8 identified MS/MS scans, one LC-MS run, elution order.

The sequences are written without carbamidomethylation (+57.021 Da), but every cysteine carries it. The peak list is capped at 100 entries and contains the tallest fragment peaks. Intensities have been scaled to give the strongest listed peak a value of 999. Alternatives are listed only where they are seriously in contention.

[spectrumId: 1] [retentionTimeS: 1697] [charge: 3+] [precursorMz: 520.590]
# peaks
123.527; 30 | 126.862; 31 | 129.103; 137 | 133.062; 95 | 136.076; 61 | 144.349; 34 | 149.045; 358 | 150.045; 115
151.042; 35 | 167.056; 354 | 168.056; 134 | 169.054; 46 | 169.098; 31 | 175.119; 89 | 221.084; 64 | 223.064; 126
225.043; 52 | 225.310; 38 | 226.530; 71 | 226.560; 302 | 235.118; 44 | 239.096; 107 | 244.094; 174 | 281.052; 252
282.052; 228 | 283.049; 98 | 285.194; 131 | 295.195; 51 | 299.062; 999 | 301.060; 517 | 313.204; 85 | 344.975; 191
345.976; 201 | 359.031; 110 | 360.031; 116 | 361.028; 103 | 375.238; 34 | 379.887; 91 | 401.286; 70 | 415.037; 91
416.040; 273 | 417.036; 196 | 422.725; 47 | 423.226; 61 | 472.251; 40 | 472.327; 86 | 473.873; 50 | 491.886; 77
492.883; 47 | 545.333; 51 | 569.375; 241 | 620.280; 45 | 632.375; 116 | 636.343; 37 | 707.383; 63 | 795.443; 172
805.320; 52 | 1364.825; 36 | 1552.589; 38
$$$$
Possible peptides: {"TKTEDDDADPALLR": "90%"}
Calculated mass: 1558.7475 Da
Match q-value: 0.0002
Fragment ions:
175.119  y1
285.194  y5^2
401.286  y3
472.327  y4
569.375  y5
805.320  b7

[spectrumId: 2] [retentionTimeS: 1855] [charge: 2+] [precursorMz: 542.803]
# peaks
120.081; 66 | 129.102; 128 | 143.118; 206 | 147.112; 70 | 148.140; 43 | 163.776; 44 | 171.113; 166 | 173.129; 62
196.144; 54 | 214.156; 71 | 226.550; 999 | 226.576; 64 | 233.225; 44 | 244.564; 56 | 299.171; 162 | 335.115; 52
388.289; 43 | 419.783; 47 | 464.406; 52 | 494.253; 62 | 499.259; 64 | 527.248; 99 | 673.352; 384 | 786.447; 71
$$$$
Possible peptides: {"AVQIPTDNVK": "90%"}
Calculated mass: 1083.5924 Da
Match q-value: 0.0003
Fragment ions:
129.102  y1-18
143.118  a2
147.112  y1
171.113  b2
299.171  b3
527.248  int(PTDNV)
673.352  y6
786.447  y7

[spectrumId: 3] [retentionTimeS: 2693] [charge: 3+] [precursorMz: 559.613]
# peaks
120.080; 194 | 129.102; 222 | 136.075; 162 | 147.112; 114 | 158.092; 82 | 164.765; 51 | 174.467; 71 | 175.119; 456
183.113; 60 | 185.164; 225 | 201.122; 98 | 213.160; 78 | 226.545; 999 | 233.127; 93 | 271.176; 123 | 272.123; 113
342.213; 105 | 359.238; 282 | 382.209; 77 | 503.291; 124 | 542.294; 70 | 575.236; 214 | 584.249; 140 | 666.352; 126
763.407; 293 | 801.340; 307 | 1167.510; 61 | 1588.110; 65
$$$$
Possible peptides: {"TRDSDPELPYGALSR": "90%"}
Calculated mass: 1675.8166 Da
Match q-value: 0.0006
Fragment ions:
136.075  immonium Y
158.092  y1-17
175.119  y1
382.209  y7^2
503.291  y5
575.236  b5
666.352  y6
763.407  y7
801.340  b7

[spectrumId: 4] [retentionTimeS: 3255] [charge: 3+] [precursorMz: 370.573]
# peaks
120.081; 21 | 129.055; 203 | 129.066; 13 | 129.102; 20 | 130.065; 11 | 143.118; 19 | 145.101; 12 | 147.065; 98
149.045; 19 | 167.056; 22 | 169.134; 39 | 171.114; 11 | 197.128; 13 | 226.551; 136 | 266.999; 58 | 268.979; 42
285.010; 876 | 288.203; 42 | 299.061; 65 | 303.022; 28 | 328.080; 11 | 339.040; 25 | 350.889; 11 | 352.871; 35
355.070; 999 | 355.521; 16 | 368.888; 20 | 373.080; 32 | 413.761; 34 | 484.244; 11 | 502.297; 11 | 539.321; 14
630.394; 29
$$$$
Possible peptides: {"LGIPVKVDLR": "90%"}
Calculated mass: 1108.6968 Da
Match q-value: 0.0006
Fragment ions:
143.118  a2
171.114  b2
288.203  y2
413.761  y7^2
502.297  y4
630.394  y5

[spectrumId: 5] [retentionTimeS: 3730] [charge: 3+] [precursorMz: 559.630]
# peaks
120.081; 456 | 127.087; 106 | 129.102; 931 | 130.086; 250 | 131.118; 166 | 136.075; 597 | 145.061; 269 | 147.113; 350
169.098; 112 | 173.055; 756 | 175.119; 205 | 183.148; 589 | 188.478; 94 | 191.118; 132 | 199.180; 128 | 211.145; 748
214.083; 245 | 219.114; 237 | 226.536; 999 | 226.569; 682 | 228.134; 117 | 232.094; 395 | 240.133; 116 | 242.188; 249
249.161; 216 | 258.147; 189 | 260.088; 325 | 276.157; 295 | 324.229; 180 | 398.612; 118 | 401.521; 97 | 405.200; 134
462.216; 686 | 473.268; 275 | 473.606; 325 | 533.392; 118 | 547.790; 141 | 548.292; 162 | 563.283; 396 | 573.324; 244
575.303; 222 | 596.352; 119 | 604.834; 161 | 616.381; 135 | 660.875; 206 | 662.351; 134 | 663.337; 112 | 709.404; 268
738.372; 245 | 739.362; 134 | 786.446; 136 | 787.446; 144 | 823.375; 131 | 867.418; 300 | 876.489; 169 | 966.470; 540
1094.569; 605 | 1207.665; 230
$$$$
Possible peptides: {"DGSPLIKVEYLGEEK": "99%"}
Calculated mass: 1675.8669 Da
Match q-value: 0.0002
Fragment ions:
129.102  y1-18
130.086  y1-17
136.075  immonium Y
145.061  a2
147.113  y1
173.055  b2
183.148  int(PL-28)
211.145  int(PL)
232.094  a3
242.188  int(IK)
258.147  y2-18
260.088  b3
276.157  y2
324.229  int(PLI)
405.200  y3
462.216  y4
473.268  y12^3
473.606  y12^3 isotope
547.790  y9^2
548.292  y9^2 isotope
575.303  y5
660.875  y11^2
709.404  y12^2
738.372  y6
867.418  y7
966.470  y8
1094.569  y9
1207.665  y10

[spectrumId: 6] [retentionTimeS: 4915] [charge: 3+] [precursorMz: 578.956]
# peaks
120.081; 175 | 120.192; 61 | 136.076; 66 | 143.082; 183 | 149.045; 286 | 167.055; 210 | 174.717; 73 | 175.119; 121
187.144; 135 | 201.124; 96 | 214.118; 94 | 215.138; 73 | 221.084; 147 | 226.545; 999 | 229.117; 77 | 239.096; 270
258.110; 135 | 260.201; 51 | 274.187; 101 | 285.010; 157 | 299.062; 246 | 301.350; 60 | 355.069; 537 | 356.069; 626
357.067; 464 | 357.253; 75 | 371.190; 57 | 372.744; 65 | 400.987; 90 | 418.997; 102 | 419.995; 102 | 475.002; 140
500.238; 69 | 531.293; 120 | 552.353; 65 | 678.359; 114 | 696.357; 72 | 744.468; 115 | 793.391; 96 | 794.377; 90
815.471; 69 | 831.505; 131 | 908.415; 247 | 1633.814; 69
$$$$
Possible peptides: {"AADIELTIDDFQEVR": "99%"}
Calculated mass: 1733.8472 Da
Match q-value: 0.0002
Fragment ions:
120.081  immonium F
143.082  b2
175.119  y1
258.110  b3
274.187  y2
371.190  b4
500.238  b5
531.293  y4
678.359  y5
696.357  b7-18
793.391  y6
908.415  y7

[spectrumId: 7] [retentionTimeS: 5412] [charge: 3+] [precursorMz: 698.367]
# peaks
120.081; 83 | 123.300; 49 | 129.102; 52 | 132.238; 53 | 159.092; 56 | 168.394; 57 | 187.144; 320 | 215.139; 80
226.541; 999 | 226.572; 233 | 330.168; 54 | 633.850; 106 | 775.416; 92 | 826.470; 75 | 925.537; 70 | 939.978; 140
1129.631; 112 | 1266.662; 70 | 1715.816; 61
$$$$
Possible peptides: {"TLDVDPWHGFVSPPLLGSR": "90%"}
Calculated mass: 2092.0742 Da
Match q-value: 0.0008
Fragment ions:
120.081  immonium F
159.092  immonium W
187.144  a2
215.139  b2
330.168  b3
633.850  y12^2
775.416  y14^2
826.470  y8
925.537  y9
939.978  y17^2
1129.631  y11

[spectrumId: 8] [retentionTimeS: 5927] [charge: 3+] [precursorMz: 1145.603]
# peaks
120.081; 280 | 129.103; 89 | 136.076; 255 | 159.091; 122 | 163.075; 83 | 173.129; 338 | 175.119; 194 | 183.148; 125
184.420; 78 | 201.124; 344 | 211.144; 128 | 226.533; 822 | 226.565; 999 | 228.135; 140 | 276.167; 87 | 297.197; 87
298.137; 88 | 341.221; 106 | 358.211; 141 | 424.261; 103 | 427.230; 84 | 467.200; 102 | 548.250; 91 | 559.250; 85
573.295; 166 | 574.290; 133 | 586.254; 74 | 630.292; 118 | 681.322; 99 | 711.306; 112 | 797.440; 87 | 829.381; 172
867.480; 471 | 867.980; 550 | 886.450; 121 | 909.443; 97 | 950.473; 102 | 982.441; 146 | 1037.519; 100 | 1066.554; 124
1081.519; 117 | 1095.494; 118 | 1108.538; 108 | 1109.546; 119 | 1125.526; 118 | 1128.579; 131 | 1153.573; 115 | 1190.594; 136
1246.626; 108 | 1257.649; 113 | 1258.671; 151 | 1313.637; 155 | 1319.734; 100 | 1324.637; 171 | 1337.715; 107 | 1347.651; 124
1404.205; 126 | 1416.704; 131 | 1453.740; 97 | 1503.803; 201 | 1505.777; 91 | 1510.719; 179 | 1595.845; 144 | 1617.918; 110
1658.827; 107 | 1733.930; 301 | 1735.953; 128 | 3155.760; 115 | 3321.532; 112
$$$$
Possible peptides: {"TVIGAVVDVQFETDNLPPILNALEVVDFHGGR": "90%"}
Calculated mass: 3433.7882 Da
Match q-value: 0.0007
Fragment ions:
120.081  immonium F
173.129  a2
175.119  y1
201.124  b2
228.135  int(GAV)
341.221  int(ILN)
424.261  b5-18
573.295  y5
867.480  y16^2
867.980  y16^2 isotope
886.450  y8
1128.579  y10
1153.573  y21^2
1258.671  b12
1313.637  y12
1733.930  y16

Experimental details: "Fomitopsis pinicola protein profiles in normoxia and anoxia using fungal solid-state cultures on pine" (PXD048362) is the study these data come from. The sample is from Fomitopsis pinicola. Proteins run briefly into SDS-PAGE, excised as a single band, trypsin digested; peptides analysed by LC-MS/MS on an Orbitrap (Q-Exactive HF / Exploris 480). Digestion enzyme: trypsin. The data come from Orbitrap Exploris 480.